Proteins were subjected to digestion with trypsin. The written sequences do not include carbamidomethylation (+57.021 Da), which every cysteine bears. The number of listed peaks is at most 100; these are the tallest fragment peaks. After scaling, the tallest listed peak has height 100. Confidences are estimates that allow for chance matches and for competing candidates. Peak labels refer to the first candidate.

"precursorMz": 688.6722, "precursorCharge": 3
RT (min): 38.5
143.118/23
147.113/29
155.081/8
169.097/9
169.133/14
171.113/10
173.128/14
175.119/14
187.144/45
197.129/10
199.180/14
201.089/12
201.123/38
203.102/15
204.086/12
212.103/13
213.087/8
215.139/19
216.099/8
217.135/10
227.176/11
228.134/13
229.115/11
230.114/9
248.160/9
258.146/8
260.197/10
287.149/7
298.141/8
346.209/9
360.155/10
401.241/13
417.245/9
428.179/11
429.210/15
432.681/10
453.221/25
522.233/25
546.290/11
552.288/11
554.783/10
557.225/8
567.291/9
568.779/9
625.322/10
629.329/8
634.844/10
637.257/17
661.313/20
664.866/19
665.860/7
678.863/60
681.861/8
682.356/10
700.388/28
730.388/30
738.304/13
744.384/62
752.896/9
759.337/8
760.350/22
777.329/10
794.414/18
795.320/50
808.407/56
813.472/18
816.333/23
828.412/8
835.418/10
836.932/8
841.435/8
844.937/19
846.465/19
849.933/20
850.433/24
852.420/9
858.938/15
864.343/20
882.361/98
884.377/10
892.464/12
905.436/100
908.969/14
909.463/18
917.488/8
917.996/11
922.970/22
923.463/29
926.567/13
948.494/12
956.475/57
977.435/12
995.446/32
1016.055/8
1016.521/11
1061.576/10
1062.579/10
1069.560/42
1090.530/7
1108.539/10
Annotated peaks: 147.113 = y1, 248.160 = y2, 522.233 = y5, 637.257 = y6, 738.304 = y7, 795.320 = y8, 882.361 = y9, 995.446 = y10, 1108.539 = y11, 760.350 = b6, 429.210 = b7 2+, 956.475 = b8, 1069.560 = b9, 864.343 = y9-H2O, 432.681 = y9-H2O 2+, 977.435 = y10-H2O, 1090.530 = y11-H2O, 258.146 = LSG internal
Call: IKEMEEPVLLSGTDGCGTK
Match confidence: almost certain
Alternative assignments: none close
Calculated mass: 2062.9915 Da | Measured neutral mass: 2062.995 Da | Order taken from the database: I1-E6, G15-G17